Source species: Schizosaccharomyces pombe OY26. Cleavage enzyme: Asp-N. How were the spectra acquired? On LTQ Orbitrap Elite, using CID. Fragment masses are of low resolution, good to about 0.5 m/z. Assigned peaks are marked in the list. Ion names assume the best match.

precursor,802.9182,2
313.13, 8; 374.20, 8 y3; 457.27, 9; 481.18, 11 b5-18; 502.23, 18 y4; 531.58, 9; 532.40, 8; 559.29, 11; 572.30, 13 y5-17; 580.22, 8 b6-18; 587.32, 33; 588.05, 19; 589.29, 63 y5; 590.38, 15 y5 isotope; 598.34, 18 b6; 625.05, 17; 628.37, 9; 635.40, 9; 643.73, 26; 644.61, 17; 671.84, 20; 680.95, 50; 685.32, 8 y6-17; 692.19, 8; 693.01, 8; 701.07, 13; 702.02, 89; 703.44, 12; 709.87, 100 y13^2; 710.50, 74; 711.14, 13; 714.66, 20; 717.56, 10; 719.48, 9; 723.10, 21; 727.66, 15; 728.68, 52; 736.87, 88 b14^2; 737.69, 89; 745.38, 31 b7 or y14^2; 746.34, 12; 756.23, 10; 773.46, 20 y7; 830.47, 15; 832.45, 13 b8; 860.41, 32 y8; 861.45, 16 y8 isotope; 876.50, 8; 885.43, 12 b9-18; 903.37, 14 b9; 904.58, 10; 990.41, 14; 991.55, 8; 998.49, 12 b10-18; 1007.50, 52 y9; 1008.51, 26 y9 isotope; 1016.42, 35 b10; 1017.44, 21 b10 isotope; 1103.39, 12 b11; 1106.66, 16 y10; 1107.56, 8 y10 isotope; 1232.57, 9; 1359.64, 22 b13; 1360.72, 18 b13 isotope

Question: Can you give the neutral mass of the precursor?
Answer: 1603.822 Da, from (m/z − 1.00728) × 2.

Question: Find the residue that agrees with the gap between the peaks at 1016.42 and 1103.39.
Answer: The gap equals 86.97 and corresponds to serine (S), which has a residue mass of 87.03.

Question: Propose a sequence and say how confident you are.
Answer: DAPSQVFSAISKQLN - confident

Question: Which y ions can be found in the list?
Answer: y3, y4, y5, y7, y8, y9, y10 and y13.

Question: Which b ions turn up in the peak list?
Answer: b6, b8, b9, b10, b11, b13 and b14.

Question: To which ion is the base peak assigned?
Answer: m/z 709.87, ion y13^2, the last 13 residues (PSQVFSAISKQLN), charge 2+.